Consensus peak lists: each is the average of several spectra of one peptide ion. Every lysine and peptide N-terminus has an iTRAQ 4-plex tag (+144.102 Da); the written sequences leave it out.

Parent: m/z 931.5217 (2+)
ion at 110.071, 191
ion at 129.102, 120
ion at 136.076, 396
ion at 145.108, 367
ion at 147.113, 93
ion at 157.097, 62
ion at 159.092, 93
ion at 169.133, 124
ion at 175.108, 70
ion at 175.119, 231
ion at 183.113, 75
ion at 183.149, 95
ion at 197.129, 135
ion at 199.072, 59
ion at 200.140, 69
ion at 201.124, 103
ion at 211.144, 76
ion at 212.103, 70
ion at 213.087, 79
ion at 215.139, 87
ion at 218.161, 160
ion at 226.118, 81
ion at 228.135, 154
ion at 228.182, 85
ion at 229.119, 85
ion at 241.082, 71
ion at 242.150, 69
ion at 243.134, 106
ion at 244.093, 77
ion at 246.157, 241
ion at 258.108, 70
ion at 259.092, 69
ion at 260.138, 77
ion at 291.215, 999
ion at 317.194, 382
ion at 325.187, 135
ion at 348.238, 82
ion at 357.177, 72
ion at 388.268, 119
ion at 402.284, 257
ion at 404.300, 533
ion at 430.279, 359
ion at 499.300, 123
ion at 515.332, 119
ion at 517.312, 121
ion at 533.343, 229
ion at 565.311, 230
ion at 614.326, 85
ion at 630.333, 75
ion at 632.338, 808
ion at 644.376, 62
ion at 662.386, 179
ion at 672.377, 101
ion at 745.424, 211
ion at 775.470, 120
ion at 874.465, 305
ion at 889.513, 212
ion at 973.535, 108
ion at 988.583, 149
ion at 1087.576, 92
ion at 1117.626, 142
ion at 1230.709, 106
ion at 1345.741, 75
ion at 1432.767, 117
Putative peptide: TALSDIEVNLEEIK
Confidence: 99%
Chemical formula: C76[13C]6H140N18[15N]2O28
Matched intensity: 71%
Cleavages seen: 13 of 13
Fragment annotation: 145.108 is whole tag; 183.113 is internal LS-H2O; 200.140 is internal NL-CO; 201.124 is internal LS; 215.139 is internal IE-CO; 218.161 is a1+; 228.135 is internal NL; 229.119 is internal DI; 241.082 is internal EE-H2O; 243.134 is internal IE; 246.157 is b1+; 259.092 is internal EE; 291.215 is y1+; 317.194 is b2+; 357.177 is internal NLE; 402.284 is a3+; 404.300 is y2+; 430.279 is b3+; 499.300 is b4-H2O+; 515.332 is y3-H2O+; 517.312 is b4+; 533.343 is y3+; 614.326 is b5-H2O+; 632.338 is b5+; 644.376 is y4-H2O+; 662.386 is y4+; 745.424 is b6+; 775.470 is y5+; 874.465 is b7+; 889.513 is y6+; 973.535 is b8+; 988.583 is y7+; 1087.576 is b9+; 1117.626 is y8+; 1230.709 is y9+; 1345.741 is y10+; 1432.767 is y11+

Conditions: This one is from Plasmodium falciparum. Precursors were fragmented using HCD.